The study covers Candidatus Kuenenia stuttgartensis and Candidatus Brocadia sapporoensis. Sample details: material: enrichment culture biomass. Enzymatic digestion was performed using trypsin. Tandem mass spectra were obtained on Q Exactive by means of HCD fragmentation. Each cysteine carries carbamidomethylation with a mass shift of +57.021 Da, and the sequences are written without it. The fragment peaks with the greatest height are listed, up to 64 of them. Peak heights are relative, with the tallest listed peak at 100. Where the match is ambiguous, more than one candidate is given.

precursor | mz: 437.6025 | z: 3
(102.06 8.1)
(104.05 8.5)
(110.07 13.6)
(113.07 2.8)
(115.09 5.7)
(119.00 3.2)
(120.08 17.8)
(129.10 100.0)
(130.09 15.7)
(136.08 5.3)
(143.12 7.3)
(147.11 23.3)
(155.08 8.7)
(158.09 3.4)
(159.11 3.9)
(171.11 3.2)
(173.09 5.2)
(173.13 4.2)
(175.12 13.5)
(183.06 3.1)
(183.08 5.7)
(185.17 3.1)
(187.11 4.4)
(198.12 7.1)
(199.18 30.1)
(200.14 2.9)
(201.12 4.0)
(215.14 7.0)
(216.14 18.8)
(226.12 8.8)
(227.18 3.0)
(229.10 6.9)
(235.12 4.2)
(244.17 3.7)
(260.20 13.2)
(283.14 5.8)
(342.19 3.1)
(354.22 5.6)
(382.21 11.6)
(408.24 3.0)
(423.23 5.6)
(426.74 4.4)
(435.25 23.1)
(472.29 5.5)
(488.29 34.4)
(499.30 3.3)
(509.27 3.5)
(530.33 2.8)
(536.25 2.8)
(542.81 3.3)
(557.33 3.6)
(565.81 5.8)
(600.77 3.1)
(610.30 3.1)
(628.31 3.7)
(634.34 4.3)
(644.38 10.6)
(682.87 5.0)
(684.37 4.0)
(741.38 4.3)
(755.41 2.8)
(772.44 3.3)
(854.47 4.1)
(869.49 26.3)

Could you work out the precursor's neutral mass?
Neutral mass = 3 × (m/z − 1.00728) = 1309.786 Da.

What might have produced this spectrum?
IISKPQGVPMLK
Match confidence: 0.99

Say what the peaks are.
129.10 = y1-H2O | 488.29 = y4 | 199.18 = a2 | 869.49 = y8 | 147.11 = y1 | 435.25 = y8²⁺ | 130.09 = y1-NH3 | 260.20 = y2 | 382.21 = int PQGV | 644.38 = y6 | 104.05 = M immonium | 283.14 = int PQG | 354.22 = int KPQ | 426.74 = y8-NH3²⁺ | 542.81 = y10²⁺ | 772.44 = y7 | 499.30 = y9²⁺ | 610.30 = int PQGVPM | 342.19 = int PML | 227.18 = b2 | 755.41 = y7-NH3

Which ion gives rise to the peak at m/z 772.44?
At m/z 772.44: y7, corresponding to the last 7 residues (QGVPMLK), charge 1+.

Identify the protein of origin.
Pyruvoyl-dependent arginine decarboxylase AaxB (speA, Q1PZS9, Kuenenia stuttgartiensis), residues 100 to 111.

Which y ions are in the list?
y1, y2, y4, y6, y7, y8, y9 and y10.

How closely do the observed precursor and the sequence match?
m/z (calc) = 437.6003; error = +4.9 ppm.